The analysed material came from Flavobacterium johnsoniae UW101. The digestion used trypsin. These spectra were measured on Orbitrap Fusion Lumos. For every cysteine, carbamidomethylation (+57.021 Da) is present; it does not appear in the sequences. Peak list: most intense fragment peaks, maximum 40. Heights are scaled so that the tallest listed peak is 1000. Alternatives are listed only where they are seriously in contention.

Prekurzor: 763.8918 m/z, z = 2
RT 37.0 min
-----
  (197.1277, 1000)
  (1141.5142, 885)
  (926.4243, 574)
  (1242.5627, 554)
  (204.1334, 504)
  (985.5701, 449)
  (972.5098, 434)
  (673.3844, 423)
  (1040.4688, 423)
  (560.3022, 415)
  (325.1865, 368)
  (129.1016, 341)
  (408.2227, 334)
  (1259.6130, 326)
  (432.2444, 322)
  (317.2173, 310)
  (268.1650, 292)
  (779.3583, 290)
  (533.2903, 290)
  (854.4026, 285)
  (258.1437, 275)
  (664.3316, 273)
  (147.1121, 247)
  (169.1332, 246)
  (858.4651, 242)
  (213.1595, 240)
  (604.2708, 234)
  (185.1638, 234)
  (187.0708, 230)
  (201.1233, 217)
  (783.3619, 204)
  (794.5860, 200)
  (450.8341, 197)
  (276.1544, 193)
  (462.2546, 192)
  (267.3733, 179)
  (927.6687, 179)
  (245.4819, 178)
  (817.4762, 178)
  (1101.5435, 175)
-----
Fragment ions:
y1-H2O+	129.1016
y1+	147.1121
a2+	169.1332
b2+	197.1277
y2+	204.1334
b3+	268.1650
y3+	317.2173
b4+	325.1865
b5-H2O+	408.2227
y4+	432.2444
y5+	560.3022
y6+	673.3844
b8+	783.3619
b9+	854.4026
y8+	858.4651
y9+	972.5098
y10+	1101.5435
y12+	1259.6130
Ranking:
- [Delta:H(2)C(2)]-LGAGTENNAIQDLGK	very likely
PTMs: an acetaldehyde adduct on the N-terminus | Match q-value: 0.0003 | Protein match: DUF4836 family protein (Fjoh_0954, A5FLD8) | Protein's organism: Flavobacterium johnsoniae | Stretches of unproven order: L1-G2